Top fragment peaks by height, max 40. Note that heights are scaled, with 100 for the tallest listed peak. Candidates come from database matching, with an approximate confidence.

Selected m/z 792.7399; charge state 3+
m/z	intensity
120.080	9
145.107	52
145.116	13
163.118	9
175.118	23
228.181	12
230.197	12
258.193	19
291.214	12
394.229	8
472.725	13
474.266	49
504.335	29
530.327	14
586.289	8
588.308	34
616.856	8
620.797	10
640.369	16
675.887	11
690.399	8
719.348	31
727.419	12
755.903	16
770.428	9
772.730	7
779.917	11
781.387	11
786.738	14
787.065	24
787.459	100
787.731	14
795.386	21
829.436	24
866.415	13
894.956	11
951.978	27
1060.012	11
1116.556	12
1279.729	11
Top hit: [iTRAQ4plex]-ITDNMFC[Carbamidomethyl]AGYK[iTRAQ4plex]PGEGK[iTRAQ4plex]R
Assignment confidence: near certain
Monoisotopic mass: 2375.2091 Da | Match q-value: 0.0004 | Protein: Prothrombin (F2, P00735) | Protein positions: 547-563 | Taxon: Bos taurus | Neutral mass: 2375.198 Da | Order taken from the database: T2-D3, G9-Y10, G13-E14, G15-K16
Peak annotations:
m/z 120.080: imm. F
m/z 145.107: cleaved tag
m/z 175.118: y1
m/z 230.197: a1
m/z 258.193: b1
m/z 394.229: y6++
m/z 474.266: b3
m/z 504.335: y3
m/z 530.327: y7++
m/z 588.308: b4
m/z 640.369: y9++
m/z 675.887: y10++
m/z 690.399: y5
m/z 719.348: b5
m/z 755.903: y11++
m/z 770.428: y6-NH3
m/z 786.738: precursor-H2O+++
m/z 787.065: precursor-NH3+++
m/z 795.386: b11++
m/z 829.436: y12++
m/z 866.415: b6
m/z 894.956: y13++
m/z 951.978: y14++
m/z 1060.012: y16++
m/z 1279.729: y9

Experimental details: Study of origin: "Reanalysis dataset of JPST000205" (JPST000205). Taxonomy: Homo sapiens. Sample details: strain: HCT116; material: cells; health: colorectal cancer; itraq mix: metastatic clone (116, 117) vs non-metastatic parent clone (114, 115). Protein cleavage by trypsin. The mass spectrometer used for acquisition was LTQ Orbitrap Velos.